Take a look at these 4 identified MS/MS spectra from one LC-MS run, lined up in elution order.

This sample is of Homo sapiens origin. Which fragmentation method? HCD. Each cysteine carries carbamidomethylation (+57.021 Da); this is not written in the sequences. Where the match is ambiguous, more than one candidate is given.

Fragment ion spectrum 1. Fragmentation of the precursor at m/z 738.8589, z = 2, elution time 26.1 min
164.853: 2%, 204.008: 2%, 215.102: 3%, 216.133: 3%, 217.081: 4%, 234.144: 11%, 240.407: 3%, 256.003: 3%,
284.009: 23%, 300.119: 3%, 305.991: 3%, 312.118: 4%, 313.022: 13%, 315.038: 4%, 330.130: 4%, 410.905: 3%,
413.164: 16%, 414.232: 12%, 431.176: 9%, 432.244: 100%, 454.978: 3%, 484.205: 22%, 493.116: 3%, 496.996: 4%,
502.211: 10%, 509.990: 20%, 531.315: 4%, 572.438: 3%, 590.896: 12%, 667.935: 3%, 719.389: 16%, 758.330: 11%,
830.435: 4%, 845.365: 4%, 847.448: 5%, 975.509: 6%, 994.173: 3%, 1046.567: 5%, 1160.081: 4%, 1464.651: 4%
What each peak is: 215.102 is b2, 216.133 is y2-H2O, 217.081 is internal TD, 234.144 is y2, 312.118 is b3-H2O, 330.130 is b3, 413.164 is b4-H2O, 414.232 is y4-H2O, 431.176 is b4, 432.244 is y4, 484.205 is b5-H2O, 502.211 is b5, 531.315 is y5, 719.389 is y7, 758.330 is b7, 830.435 is y8-NH3, 845.365 is b8, 847.448 is y8, 975.509 is y9
Candidate: [+42.0106]-ATDTAQQSTVPTSK
Estimated probability: 90%
Formula: C60H101N17O26 | Calculated mass: 1475.7104 Da | Bond coverage: 10 of 13

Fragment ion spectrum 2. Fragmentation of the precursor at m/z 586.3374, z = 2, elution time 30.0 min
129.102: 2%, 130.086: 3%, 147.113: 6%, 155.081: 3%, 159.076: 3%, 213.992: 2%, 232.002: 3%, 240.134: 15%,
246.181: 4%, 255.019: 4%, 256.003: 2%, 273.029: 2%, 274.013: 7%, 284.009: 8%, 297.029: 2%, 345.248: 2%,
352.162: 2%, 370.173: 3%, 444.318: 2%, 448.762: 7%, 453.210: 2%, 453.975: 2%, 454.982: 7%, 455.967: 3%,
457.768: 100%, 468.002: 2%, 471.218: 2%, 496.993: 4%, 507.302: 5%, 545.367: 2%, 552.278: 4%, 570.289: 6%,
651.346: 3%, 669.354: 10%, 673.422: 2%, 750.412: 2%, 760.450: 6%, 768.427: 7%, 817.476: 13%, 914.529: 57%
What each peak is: 129.102 is y1-H2O, 130.086 is y1-NH3, 147.113 is y1, 155.081 is internal PG, 159.076 is b2, 240.134 is b3-H2O, 246.181 is y2, 345.248 is y3, 370.173 is internal PGSQ, 444.318 is y4, 448.762 is y9-H2O(2+), 457.768 is y9(2+), 471.218 is internal PGSQT, 507.302 is y10(2+), 545.367 is y5, 570.289 is internal PGSQTV, 673.422 is y6, 760.450 is y7, 817.476 is y8, 914.529 is y9
Candidate: ASVPGSQTVVVK
Estimated probability: 99%
Formula: C51H90N14O17 | Calculated mass: 1170.6608 Da | Bond coverage: 10 of 11

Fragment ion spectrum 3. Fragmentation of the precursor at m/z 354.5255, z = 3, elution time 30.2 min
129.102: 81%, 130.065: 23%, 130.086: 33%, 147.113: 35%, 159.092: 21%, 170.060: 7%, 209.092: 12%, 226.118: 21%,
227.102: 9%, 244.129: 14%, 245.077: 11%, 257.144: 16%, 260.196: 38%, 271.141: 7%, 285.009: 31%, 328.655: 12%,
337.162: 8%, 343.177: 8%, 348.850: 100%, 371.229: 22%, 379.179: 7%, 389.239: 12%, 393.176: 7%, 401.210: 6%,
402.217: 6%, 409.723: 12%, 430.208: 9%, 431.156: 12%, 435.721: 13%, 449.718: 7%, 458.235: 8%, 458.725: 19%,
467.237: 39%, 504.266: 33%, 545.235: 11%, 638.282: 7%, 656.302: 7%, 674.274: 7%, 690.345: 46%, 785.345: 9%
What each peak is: 129.102 is y1-H2O, 130.086 is y1-NH3, 147.113 is y1, 159.092 is Imm-W, 226.118 is b2-H2O, 227.102 is b2-NH3, 244.129 is b2, 245.077 is internal DE, 260.196 is y2, 271.141 is b4-NH3(2+), 328.655 is b5-NH3(2+), 337.162 is y5-NH3(2+), 348.850 is prec-NH3(3+), 371.229 is y3-H2O, 389.239 is y3, 393.176 is b6-NH3(2+), 401.210 is y6-NH3(2+), 409.723 is y6(2+), 430.208 is internal DKW, 431.156 is internal WDE, 449.718 is b7-NH3(2+), 458.235 is b7(2+), 458.725 is y7-NH3(2+), 467.237 is y7(2+), 504.266 is y4, 545.235 is internal DKWD, 656.302 is b5-NH3, 690.345 is y5, 785.345 is b6-NH3
Candidate: KDKWDELK
Estimated probability: 99%
Formula: C48H76N12O15 | Calculated mass: 1060.5553 Da | Bond coverage: 7 of 7

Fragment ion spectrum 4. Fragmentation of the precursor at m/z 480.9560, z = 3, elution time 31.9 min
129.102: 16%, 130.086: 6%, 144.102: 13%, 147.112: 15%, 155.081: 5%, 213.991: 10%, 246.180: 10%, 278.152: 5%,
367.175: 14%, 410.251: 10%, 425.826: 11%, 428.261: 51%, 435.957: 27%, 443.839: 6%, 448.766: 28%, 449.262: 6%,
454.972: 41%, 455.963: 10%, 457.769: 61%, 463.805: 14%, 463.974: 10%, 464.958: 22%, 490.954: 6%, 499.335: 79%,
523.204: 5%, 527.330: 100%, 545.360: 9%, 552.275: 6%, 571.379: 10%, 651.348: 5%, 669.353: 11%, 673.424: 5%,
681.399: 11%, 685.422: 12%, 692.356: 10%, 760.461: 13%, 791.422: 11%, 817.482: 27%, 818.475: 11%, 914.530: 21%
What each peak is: 129.102 is y1-H2O, 130.086 is y1-NH3, 147.112 is y1, 155.081 is internal PG, 246.180 is y2, 410.251 is b4-H2O, 428.261 is b4, 448.766 is y9-H2O(2+), 449.262 is y9-NH3(2+), 457.769 is y9(2+), 499.335 is a5, 527.330 is b5, 545.360 is y5, 673.424 is y6, 681.399 is b7, 760.461 is y7, 817.482 is y8, 914.530 is y9
Candidate: RLASVPGSQTVVVK
Estimated probability: 99%
Formula: C63H113N19O19 | Calculated mass: 1439.8460 Da | Bond coverage: 8 of 13